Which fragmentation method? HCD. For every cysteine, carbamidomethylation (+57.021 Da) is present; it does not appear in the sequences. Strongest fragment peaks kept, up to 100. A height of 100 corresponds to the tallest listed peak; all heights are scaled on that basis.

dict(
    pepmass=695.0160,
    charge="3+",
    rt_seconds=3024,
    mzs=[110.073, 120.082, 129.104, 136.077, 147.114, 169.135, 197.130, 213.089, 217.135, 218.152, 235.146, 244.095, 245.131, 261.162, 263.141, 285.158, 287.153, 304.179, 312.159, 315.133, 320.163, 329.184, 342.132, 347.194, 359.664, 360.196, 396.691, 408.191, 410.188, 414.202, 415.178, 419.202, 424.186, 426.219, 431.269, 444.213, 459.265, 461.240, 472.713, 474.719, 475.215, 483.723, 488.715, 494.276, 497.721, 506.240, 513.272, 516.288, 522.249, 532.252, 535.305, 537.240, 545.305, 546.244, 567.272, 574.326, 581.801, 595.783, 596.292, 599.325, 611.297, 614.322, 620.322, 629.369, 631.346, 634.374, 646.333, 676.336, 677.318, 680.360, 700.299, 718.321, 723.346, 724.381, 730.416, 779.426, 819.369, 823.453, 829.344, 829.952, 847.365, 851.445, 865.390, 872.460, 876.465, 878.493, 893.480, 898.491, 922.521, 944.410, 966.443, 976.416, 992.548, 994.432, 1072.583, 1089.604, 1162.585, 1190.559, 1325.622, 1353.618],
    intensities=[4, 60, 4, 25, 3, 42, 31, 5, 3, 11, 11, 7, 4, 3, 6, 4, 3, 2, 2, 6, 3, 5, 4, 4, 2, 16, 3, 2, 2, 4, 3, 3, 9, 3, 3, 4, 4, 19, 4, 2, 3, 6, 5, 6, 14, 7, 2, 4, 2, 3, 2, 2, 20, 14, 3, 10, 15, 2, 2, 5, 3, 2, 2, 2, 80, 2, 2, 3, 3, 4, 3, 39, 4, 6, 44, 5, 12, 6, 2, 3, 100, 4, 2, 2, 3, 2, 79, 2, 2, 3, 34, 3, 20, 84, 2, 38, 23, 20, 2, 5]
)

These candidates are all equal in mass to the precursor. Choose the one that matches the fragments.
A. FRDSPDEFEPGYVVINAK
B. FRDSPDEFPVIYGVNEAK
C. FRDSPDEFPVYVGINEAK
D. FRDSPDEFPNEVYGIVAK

Candidate C, FRDSPDEFPVYVGINEAK. For the b and y ions, the match counts are 13 for A, 20 for B, 25 for C and 16 for D.

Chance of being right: 99%
Fragment assignments:
mz,ion
147.114,y_1
218.152,y_2
347.194,y_3
461.240,y_4
574.326,y_5
631.346,y_6
730.416,y_7
893.480,y_8
992.548,y_9
1089.604,y_10
545.305,y_10++
304.179,b_2
419.202,b_3
506.240,b_4
718.321,b_6
359.664,b_6++
847.365,b_7
424.186,b_7++
994.432,b_8
497.721,b_8++
546.244,b_9++
1190.559,b_10
595.783,b_10++
1353.618,b_11
677.318,b_11++
129.104,y_1-H2O
329.184,y_3-H2O
444.213,y_4-NH3
614.322,y_6-NH3
1072.583,y_10-NH3
287.153,b_2-NH3
415.178,b_7-H2O++
976.416,b_8-H2O
488.715,b_8-H2O++
537.240,b_9-H2O++
819.369,a_7
966.443,a_8
1325.622,a_11
169.135,int PV-CO
197.130,int PV
213.089,int PD
217.135,int FP-CO
235.146,int VY-CO
244.095,int NE
245.131,int FP
263.141,int VY
285.158,int GIN
315.133,int NEA
320.163,int YVG
342.132,int PDE
360.196,int PVY
414.202,int GINE
459.265,int PVYV
516.288,int PVYVG
629.369,int PVYVGI
120.082,immonium F
136.077,immonium Y